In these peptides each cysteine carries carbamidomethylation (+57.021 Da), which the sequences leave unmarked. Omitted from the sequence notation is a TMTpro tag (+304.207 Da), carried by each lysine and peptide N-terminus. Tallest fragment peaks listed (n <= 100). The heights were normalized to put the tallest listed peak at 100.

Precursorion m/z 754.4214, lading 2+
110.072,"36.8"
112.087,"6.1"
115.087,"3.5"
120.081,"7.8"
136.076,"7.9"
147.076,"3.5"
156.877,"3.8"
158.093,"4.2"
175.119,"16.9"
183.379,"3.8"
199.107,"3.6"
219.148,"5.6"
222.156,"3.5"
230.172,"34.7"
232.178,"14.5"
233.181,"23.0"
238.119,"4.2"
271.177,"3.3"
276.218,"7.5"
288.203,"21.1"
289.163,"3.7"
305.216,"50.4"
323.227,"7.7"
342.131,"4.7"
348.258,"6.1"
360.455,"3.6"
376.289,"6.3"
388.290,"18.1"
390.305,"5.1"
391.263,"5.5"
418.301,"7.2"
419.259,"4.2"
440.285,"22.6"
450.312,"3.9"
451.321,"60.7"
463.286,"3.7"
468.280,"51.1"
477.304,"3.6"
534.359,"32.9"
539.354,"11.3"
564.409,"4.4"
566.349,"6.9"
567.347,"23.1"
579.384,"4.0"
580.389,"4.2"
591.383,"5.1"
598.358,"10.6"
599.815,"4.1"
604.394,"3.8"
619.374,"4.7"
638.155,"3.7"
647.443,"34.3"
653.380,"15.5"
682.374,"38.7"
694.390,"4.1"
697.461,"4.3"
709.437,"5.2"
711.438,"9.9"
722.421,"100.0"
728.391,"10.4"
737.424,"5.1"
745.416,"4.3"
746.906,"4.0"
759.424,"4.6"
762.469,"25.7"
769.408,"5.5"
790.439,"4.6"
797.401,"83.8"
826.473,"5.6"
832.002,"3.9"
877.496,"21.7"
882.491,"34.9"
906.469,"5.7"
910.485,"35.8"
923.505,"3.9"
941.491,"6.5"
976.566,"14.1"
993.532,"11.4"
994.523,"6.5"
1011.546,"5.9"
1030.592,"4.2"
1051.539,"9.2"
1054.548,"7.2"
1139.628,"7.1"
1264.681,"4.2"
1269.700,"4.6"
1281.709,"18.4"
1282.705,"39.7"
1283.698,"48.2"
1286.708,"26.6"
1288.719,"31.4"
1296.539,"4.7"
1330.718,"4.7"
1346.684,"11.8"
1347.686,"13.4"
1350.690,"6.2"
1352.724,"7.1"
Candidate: YVDDIM(ox)K (99%)
Elemental formula: C55[13C]14H112N10[15N]4O20S | Error: +2.2 ppm | Intensity explained: 51% | Bond coverage: 6 of 6 | Species: Homo sapiens | Measured neutral mass: 1506.828 Da | Order not shown by the fragments: none
Interpreted peaks: 451.321 -> y1, 598.358 -> y2, 711.438 -> y3, 826.473 -> y4, 941.491 -> y5, 468.280 -> b1, 567.347 -> b2, 682.374 -> b3, 797.401 -> b4, 910.485 -> b5, 534.359 -> y2-64, 647.443 -> y3-64, 762.469 -> y4-64, 877.496 -> y5-64, 976.566 -> y6-64, 440.285 -> a1, 539.354 -> a2, 769.408 -> a4, 882.491 -> a5, 722.421 -> prec-64^2, 745.416 -> prec-18^2, 136.076 -> imm(Y), 305.216 -> cleaved tag

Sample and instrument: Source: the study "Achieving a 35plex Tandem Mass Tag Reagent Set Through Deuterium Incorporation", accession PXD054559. Organism: Homo sapiens. Recorded for this sample: material: cells. Peptides were produced with trypsin as the protease. These are HCD spectra.